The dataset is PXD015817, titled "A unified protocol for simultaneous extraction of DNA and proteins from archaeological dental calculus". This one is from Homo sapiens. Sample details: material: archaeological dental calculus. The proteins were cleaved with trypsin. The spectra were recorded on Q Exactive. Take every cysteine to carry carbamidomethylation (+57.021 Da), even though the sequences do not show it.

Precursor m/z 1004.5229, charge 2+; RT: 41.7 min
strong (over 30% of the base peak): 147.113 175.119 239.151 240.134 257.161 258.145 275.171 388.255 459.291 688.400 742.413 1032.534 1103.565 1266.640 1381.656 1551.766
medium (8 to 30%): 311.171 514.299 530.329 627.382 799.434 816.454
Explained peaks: y1 (147.11) | y2 (275.17) | y3 (388.26) | y4 (459.29) | y5 (530.33) | y7 (688.40) | y8 (816.45) | y10 (1032.53) | y11 (1103.57) | y12 (1266.64) | y13 (1381.66) | y15 (1551.77) | b5 (514.30) | b6 (627.38) | b7 (742.41) | y2-H2O (257.16) | y2-NH3 (258.15) | y8-NH3 (799.43) | b3-H2O (311.17)
Rank 1: ISQKGLDYASQ[Deamidated]QGTAALQK
Certainty: very likely, 85%
Alternatives: ISQKGLDYASQQ[Deamidated]GTAALQK, long shot, 10%
Positional isomers that this scan does not fully resolve.
Molecular formula: C86H142N24O31 | Calculated mass: 2007.0273 Da | Explained intensity: 82% | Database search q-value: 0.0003 | Protein: Bactericidal permeability-increasing protein (BPI, P17213) | Position in protein: 40-58 | Protein's organism: Homo sapiens | Precursor neutral mass: 2007.031 Da | Order taken from the database: I1-K4, S10-Q11, G13-T14